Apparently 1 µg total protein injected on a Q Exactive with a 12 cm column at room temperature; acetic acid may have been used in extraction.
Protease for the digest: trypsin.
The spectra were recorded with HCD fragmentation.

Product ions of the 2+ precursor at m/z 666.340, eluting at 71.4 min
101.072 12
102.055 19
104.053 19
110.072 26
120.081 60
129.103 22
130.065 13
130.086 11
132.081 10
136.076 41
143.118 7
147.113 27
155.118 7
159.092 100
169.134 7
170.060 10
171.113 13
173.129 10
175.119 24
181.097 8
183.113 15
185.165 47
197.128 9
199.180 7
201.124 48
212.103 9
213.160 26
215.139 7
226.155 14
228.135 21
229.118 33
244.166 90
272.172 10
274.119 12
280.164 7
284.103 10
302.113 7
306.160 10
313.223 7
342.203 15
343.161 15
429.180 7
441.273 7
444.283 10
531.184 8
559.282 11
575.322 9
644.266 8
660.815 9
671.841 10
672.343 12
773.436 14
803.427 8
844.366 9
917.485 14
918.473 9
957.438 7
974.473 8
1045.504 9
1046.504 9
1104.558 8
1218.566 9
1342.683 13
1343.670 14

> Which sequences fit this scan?
- IDWNDLMSIPK (very high)

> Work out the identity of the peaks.
| m/z | ion |
|---|---|
| 104.05 | M immonium |
| 129.10 | y1-H2O+ |
| 130.09 | y1-NH3+ |
| 147.11 | y1+ |
| 159.09 | W immonium |
| 201.12 | a2+ |
| 226.16 | y2-H2O+ |
| 229.12 | b2+ |
| 244.17 | y2+ |
| 343.16 | int NDL |
| 444.28 | y4+ |
| 531.18 | int DWND |
| 575.32 | y5+ |
| 644.27 | b5+ |
| 803.43 | y7+ |
| 917.49 | y8+ |
| 1218.57 | y10+ |
Looks chimeric with: LVLDIVPTVATTHVTEMR [z=3] - y1+ 175.12, b2+ 213.16, y2+ 306.16, b4+ 441.27, y8+ 974.47, y9+ 1045.50, y12+ 1342.68